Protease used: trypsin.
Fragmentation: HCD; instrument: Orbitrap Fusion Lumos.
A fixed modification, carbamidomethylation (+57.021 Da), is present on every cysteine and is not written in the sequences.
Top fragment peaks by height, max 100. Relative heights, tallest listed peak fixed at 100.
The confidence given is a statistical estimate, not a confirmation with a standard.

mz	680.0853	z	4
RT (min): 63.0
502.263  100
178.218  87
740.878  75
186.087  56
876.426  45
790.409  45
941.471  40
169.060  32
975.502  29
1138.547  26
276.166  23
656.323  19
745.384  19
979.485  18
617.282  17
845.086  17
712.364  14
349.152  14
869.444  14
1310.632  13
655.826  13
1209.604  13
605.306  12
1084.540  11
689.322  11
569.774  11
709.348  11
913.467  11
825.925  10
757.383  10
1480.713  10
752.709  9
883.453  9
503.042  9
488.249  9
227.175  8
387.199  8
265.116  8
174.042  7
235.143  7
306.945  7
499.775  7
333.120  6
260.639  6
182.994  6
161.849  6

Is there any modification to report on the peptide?
Yes, it has a diglycine remnant of ubiquitin on K7.

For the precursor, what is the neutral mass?
Neutral mass = 4 × (m/z − 1.00728) = 2716.312 Da.

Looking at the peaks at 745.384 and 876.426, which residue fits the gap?
The difference is 131.042, which corresponds to methionine (M), residue mass 131.040.

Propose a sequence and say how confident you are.
1. GQYTSGK(+114.04)GSSAVGLTAYVMKDPETR, almost certain, 99%

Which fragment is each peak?
b2-NH3 169.060
b2 186.087
int YT 265.116
y2 276.166
b3 349.152
y3-H2O 387.199
y8^2+ 488.249
y4 502.263
y9^2+ 569.774
y10^2+ 605.306
y5 617.282
y11^2+ 655.826
y11^2+ M+1 656.323
y12^2+ 712.364
y13^2+ 740.878
y6 745.384
y14^2+ 790.409
y15^2+ 825.925
y16^2+ 869.444
y7 876.426
y18^2+ 941.471
y8 975.502
y9 1138.547
y10 1209.604
y11 1310.632